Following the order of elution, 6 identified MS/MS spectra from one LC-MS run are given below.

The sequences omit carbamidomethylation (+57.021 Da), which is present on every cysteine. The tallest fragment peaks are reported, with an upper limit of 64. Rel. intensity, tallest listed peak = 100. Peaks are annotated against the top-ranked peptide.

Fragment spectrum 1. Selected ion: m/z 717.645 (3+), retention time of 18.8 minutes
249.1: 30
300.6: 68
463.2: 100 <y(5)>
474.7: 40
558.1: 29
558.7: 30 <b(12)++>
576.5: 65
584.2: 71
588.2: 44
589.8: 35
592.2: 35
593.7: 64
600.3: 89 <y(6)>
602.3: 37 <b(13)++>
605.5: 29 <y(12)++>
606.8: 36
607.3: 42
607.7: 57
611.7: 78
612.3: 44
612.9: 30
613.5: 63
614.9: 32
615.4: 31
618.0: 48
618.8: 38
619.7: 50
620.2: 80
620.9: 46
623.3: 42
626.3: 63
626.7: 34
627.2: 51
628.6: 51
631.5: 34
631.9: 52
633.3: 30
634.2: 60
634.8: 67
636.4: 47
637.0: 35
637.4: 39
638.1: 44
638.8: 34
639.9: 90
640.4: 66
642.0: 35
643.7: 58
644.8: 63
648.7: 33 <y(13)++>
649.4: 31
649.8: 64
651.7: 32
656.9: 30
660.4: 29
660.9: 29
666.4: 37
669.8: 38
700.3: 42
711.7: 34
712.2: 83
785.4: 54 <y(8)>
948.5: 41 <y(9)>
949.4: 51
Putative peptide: GERHGSSSGSSSSYGQHGSGSR
Estimated confidence: 90%
Molecular formula: C82H127N33O36

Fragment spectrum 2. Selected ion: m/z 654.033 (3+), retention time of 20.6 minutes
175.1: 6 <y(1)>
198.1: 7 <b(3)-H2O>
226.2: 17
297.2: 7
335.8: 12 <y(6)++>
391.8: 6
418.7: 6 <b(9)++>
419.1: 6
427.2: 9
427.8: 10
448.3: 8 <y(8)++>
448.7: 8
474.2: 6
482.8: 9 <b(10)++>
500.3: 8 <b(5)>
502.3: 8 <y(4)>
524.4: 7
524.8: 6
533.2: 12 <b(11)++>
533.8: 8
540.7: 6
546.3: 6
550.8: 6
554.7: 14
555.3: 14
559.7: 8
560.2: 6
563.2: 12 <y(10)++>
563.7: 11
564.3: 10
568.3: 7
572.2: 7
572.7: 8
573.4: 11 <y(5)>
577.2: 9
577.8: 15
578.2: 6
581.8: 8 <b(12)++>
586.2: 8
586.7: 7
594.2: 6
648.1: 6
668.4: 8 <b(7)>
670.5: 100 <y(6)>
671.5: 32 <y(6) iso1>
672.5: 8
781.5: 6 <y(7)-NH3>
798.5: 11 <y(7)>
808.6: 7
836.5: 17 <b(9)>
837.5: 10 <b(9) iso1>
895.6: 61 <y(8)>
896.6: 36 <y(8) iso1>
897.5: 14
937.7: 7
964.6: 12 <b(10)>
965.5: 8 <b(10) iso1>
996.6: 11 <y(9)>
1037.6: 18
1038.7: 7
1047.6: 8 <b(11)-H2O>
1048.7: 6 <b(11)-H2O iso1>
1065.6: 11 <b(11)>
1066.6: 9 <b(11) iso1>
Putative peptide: AGSKRPAPAQTPQPAKAQR
Estimated confidence: 99%
Molecular formula: C83H142N30O25

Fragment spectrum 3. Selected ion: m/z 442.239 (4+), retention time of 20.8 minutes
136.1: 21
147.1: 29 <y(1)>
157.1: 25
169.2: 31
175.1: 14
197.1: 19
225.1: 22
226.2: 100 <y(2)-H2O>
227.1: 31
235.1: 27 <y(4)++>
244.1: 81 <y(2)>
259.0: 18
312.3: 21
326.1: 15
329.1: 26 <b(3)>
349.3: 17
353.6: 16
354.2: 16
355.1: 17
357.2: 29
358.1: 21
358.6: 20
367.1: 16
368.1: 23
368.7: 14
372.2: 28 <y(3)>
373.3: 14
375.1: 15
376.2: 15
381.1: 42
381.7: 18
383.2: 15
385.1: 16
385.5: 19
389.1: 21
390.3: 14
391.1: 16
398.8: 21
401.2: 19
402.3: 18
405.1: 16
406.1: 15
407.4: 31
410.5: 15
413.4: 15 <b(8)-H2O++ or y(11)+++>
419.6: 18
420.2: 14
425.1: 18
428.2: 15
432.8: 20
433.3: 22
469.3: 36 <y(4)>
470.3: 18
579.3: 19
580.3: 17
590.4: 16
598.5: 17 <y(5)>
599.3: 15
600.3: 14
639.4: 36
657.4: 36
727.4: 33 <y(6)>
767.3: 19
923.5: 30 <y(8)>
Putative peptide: AKEEAADKPVEEPKPK
Estimated confidence: 99%
Molecular formula: C77H128N20O27

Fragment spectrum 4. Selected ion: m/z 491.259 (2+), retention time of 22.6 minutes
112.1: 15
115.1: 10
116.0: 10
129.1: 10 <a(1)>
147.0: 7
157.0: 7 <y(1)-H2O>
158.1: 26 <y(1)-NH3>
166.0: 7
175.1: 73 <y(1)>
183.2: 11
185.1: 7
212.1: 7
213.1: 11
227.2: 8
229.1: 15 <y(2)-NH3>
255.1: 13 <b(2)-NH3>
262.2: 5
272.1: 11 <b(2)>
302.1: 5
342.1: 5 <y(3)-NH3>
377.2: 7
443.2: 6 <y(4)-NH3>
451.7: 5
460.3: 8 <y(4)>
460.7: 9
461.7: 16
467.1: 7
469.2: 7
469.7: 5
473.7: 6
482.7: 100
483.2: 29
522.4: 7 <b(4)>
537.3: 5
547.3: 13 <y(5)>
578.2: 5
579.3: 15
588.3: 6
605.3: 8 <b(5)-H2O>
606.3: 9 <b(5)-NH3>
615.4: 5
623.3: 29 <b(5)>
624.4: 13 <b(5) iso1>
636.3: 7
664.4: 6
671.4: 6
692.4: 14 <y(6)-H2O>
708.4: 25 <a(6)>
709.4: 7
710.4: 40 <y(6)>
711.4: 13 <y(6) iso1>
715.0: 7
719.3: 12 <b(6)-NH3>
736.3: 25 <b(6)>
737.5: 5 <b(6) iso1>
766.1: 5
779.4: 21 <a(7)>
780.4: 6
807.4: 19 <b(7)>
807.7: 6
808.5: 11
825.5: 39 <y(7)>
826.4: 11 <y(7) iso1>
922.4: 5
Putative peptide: RDYSTLAR
Estimated confidence: 99%
Molecular formula: C41H68N14O14

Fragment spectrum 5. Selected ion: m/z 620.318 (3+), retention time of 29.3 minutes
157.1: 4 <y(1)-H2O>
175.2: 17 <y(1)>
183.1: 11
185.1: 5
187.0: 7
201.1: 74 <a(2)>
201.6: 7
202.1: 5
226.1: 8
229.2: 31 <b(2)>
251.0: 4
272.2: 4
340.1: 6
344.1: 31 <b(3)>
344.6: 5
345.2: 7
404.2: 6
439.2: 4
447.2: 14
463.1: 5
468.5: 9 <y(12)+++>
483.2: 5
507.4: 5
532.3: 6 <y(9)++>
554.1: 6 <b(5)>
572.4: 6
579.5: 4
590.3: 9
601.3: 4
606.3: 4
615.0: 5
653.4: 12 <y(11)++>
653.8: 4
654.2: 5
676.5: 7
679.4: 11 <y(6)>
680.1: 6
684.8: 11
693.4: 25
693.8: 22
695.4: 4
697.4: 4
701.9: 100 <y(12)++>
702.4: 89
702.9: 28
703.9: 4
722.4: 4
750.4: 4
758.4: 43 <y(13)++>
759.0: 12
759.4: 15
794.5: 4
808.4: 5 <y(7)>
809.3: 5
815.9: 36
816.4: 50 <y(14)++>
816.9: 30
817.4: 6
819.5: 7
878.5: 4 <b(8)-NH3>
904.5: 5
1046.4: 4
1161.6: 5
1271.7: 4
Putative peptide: DLDLPQNVREGFTQAR
Estimated confidence: 99%
Molecular formula: C79H127N25O27

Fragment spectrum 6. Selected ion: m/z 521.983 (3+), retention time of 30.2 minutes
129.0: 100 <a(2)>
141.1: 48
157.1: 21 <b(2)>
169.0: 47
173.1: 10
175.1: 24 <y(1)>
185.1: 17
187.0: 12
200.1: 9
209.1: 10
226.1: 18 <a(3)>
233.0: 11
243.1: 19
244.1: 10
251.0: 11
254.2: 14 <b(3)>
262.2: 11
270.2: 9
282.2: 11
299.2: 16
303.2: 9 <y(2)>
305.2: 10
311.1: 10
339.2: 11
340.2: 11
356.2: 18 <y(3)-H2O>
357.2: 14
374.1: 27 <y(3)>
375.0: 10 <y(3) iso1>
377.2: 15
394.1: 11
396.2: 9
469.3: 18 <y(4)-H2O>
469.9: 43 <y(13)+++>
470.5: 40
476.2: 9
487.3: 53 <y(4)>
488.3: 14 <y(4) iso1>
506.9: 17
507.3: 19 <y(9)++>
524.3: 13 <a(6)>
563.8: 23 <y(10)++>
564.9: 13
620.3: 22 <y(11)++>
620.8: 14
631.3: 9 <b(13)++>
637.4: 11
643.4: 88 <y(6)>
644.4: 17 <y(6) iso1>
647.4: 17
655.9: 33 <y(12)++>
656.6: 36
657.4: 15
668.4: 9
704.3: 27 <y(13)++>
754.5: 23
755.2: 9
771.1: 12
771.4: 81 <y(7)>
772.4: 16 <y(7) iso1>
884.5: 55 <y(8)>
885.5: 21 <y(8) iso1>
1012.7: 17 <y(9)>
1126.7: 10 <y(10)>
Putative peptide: GVPALNKLQGVLAQR
Estimated confidence: 99%
Molecular formula: C69H122N22O19

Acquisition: Derived from Chlamydomonas reinhardtii. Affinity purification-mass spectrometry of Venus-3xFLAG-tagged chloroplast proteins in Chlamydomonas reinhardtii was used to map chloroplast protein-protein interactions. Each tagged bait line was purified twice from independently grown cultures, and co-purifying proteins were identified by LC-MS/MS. Sample details: material: cells; genotype: expressing Venus-3xFLAG-tagged chloroplast protein; treatment: anti-FLAG affinity purification; medium: TP medium, air bubbling, 150 umol photons m-2 s-1 light; extract: FLAG pull-down eluate, in-gel tryptic digest. Peptides were generated by digestion with trypsin. The experiment used Orbitrap Fusion Lumos as its mass spectrometer. Fragments were measured at unit resolution, so match them within 0.5 m/z.